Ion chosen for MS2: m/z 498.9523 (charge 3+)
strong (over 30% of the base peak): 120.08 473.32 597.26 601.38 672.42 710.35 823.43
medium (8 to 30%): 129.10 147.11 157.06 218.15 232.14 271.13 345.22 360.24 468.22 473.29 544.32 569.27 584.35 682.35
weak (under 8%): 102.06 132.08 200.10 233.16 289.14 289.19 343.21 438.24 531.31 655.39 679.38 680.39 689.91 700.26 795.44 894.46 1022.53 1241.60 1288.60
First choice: [Gln->pyro-Glu]-QRAEELLAQLGRK, probability 99%
Modifications: cyclisation to pyroglutamate on the N-terminus | Backbone bonds with an ion: 8 of 12 | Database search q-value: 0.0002
Ion assignments:
102.06	immonium E
129.10	y1-H2O
147.11	y1
200.10	int(AQ)
343.21	y3-NH3
360.24	y3
468.22	b4
473.32	y4
569.27	a5
584.35	y5-NH3
597.26	b5
601.38	y5
655.39	y6-NH3
672.42	y6
682.35	a6
710.35	b6
795.44	a7
823.43	b7
894.46	b8
1022.53	b9

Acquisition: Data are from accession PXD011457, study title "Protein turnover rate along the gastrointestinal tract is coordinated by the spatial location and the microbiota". Material from Mus musculus was analysed. Conditions of this sample: treatment: germ-free. The digestion used trypsin. Fragmentation by HCD.